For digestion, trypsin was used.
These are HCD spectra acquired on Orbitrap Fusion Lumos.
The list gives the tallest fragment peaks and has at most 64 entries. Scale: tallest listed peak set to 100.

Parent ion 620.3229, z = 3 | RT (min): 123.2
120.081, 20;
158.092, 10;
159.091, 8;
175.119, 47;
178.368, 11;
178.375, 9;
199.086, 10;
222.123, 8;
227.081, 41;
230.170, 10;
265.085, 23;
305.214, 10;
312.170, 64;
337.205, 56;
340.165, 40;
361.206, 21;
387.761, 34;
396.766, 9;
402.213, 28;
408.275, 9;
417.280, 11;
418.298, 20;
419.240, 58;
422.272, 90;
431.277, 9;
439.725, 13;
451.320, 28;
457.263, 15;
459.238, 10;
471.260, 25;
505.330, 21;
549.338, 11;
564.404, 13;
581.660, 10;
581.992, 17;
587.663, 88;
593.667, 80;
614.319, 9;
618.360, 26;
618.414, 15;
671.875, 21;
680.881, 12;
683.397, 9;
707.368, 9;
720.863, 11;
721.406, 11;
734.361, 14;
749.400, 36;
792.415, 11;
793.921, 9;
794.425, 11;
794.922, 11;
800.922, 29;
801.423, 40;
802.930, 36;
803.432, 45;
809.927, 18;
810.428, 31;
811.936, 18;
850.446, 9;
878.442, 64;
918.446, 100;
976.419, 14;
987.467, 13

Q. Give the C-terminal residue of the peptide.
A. R, arginine.

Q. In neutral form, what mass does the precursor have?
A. The m/z less the proton mass (1.00728), all multiplied by 3, is 1857.947 Da.

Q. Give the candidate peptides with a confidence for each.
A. [TMTpro]-SLLRS[Phospho]PSWEPFR
Reliability: very strong, 98%

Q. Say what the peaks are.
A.
175.119 y1
419.240 y3
734.361 y5
918.446 y7
505.330 b2
618.414 b3
387.761 b4^2
471.260 b5^2
720.863 b9^2
158.092 y1-NH3
402.213 y3-NH3
987.467 y8-H3PO4
422.272 b5-H3PO4^2
671.875 b9-H3PO4^2
587.663 precursor-H3PO4^3
614.319 precursor-H2O^3
120.081 F immonium
159.091 W immonium
305.214 cleaved tag